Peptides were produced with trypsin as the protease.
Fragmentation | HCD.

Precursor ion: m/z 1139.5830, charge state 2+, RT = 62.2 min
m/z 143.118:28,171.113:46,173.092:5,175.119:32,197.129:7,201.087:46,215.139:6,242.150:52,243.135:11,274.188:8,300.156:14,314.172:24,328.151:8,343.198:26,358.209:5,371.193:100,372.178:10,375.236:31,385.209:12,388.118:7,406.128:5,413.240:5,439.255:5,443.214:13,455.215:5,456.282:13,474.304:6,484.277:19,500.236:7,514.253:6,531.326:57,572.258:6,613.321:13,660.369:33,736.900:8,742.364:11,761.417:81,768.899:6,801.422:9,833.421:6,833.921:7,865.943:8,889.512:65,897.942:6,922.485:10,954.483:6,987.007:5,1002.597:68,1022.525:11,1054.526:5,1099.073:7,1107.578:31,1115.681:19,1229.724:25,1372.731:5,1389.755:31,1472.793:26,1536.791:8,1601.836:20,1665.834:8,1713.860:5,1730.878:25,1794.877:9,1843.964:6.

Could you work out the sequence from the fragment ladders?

Precursor neutral mass is 2277.151 Da (m/z 1139.5830, charge state 2+).

y ions, from the C-terminus, starting at water plus a proton (19.018):
y1 175.119: +156.101 = R
y2 274.188: +99.069 = V
y3 375.236: +101.048 = T
y4 474.304: +99.068 = V
y5 531.326: +57.022 = G
y6 660.369: +129.043 = E
y7 761.417: +101.048 = T
y8 889.512: +128.095 = K
y9 1002.597: +113.085 = L/I
y10 1115.681: +113.084 = L/I
y11 1229.724: +114.043 = N
y12 1389.755: +160.031 = C(+57.02)
y13 1536.791: +147.036 = M(+15.99)
y14 1665.834: +129.043 = E
y15 1794.877: +129.043 = E
Mass difference, last y ion to MH+: 483.28 = an open gap

For the b series, read from the N-terminus and start from a proton (1.007):
b2 171.113: +170.106 = a gap (could be A + V, or G + L/I, in either order)
b3 242.150: +71.037 = A
b4 371.193: +129.043 = E
b5 484.277: +113.084 = L/I
b6 613.321: +129.044 = E
b7 742.364: +129.043 = E

These steps get as far as <gap 170.106>AELEEM[Oxidation]C[Carbamidomethyl]NLLKTEGVTVR, leaving the gaps open. Leu and Ile weigh the same, so both are written L.

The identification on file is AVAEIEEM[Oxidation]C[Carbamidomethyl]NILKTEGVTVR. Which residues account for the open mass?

AV weighs 170.106, for the gap of 170.106.
Peptide mass: 2277.134 Da (calculated).

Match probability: 99%
Marked peaks:
- 143.12: a2+
- 171.11: b2+
- 173.09: int AE-CO
- 175.12: y1+
- 201.09: int AE
- 215.14: int EI-CO
- 242.15: b3+
- 243.14: int EI
- 274.19: y2+
- 300.16: int VAE
- 314.17: int AEI
- 343.20: a4+
- 358.21: y3-NH3+
- 371.19: b4+
- 372.18: int EIE
- 375.24: y3+
- 388.12: int EEM[Oxidation]-H2O
- 406.13: int EEM[Oxidation]
- 413.24: int VAEI
- 443.21: int AEIE
- 456.28: a5+
- 474.30: y4+
- 484.28: b5+
- 531.33: y5+
- 613.32: b6+
- 660.37: y6+
- 736.90: y13-CH4SO++
- 742.36: b7+
- 761.42: y7+
- 768.90: y13++
- 801.42: y14-CH4SO++
- 833.42: y14++
- 833.92: y14++ 13C
- 865.94: y15-CH4SO++
- 889.51: y8+
- 897.94: y15++
- 922.49: y16-CH4SO++
- 954.48: y16++
- 1002.60: y9+
- 1022.53: y18-CH4SO++
- 1054.53: y18++
- 1107.58: p-CH4SO++
- 1115.68: y10+
- 1229.72: y11+
- 1372.73: y12-NH3+
- 1389.76: y12+
- 1472.79: y13-CH4SO+
- 1536.79: y13+
- 1601.84: y14-CH4SO+
- 1665.83: y14+
- 1730.88: y15-CH4SO+
- 1794.88: y15+
- 1843.96: y16-CH4SO+